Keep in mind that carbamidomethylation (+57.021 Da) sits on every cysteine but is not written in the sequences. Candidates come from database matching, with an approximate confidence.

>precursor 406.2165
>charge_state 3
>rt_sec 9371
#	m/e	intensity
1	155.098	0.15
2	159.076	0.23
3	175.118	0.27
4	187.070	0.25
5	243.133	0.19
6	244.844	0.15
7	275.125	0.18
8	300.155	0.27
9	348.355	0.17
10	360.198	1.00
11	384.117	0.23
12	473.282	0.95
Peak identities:
mz,ion
159.076,a2
175.118,y1
187.070,b2
243.133,int. IE
300.155,b3
360.198,y3
473.282,y4
Top candidate: DALIEAMLANR
ID confidence: 99%
Modified residues: none; Molecular formula: C51H89N15O17S; Calculated monoisotopic mass: 1215.6282 Da; Matched intensity: 78%; Backbone bonds with an ion: 5 of 10; Species: Pseudomonas aeruginosa; Precursor neutral mass: 1215.628 Da; Order not shown by the fragments: D1-A2, I4-M7, A9-N10

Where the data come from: The sample is from Pseudomonas aeruginosa PAO1. The sample: material: cells; medium: M9 minimal medium; time: 16 h (mid-log phase). The digestion used trypsin. Data acquired on Q Exactive.